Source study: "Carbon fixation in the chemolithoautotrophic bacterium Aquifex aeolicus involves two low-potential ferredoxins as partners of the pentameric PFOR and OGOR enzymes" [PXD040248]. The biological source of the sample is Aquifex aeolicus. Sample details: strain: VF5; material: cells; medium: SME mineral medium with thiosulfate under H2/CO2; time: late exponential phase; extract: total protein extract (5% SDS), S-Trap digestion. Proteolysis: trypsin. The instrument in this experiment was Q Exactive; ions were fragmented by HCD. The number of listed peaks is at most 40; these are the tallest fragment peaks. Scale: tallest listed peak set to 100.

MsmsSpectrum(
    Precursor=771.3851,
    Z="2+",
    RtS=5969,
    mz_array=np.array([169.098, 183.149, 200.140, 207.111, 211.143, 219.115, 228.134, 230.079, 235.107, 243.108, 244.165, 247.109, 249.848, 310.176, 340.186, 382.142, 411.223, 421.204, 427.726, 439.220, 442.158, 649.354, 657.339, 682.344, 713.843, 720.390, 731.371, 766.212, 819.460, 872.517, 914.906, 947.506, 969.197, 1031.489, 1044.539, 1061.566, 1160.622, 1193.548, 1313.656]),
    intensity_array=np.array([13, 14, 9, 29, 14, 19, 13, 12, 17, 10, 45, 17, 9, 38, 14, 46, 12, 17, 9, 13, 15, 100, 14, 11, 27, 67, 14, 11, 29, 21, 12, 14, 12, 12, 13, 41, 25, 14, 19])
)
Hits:
- AYM(+15.99)VNQVAPIEYK: 0.99
Molecular formula: C70H108N16O21S; Calculated mass: 1540.7596 Da; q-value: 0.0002; Protein: OsmC family peroxiredoxin (aq_1515, O67481); Protein positions: 122-134; Precursor neutral mass: 1540.756 Da; Stretches of unproven order: A1-Y2, N5-Q6, P9-I10, Y12-K13
Labelled peaks: 169.098 = int(AP) | 183.149 = int(PI-CO) | 200.140 = int(QV-CO) | 207.111 = a2+ | 211.143 = int(PI) | 219.115 = int(M(+15.99)V-CO) | 228.134 = int(QV) | 235.107 = b2+ | 243.108 = int(NQ) | 247.109 = int(M(+15.99)V) | 310.176 = y2+ | 340.186 = int(PIE) | 382.142 = b3+ | 411.223 = int(APIE) | 421.204 = y3-H2O+ | 439.220 = y3+ | 649.354 = y5+ | 720.390 = y6+ | 819.460 = y7+ | 1044.539 = y9-NH3+ | 1061.566 = y9+ | 1160.622 = y10+